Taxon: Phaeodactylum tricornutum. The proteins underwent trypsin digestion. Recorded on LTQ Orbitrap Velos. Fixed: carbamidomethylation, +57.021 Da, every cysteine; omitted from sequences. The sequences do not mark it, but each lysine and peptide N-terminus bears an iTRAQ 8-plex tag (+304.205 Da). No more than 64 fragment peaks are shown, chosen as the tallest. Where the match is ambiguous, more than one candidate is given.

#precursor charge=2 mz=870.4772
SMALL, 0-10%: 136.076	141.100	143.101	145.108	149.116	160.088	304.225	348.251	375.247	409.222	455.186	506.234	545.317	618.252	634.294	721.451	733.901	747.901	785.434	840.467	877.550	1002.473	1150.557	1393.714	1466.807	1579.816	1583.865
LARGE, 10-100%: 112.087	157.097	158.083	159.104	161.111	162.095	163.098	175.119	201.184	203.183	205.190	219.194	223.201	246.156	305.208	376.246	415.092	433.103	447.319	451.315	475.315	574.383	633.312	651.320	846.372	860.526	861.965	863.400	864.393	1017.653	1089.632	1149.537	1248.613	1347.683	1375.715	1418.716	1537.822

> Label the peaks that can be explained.
175.119 → y_1
246.156 → y_2
409.222 → y_3
651.320 → y_5
863.400 → y_7
633.312 → y_10^2
376.246 → b_1
475.315 → b_2
574.383 → b_3
721.451 → b_4
877.550 → b_5
1089.632 → b_7
545.317 → b_7^2
747.901 → b_10^2
506.234 → y_4-17
634.294 → y_5-17
846.372 → y_7-17
1002.473 → y_8-17
1149.537 → y_9-17
1248.613 → y_10-17
1347.683 → y_11-17
860.526 → b_5-17
348.251 → a_1
447.319 → a_2
861.965 → precursor-17^2
455.186 → int. PDQN
618.252 → int. PDQNY
112.087 → imm. R-17
136.076 → imm. Y

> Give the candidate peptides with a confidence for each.
AVVFRPDQNYAR
Conf.: 0.99

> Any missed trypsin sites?
No missed sites.

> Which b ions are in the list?
b1, b2, b3, b4, b5, b7 and b10.

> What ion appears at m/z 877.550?
You are looking at b_5 at m/z 877.550, which corresponds to the first 5 residues (AVVFR), charge 1+.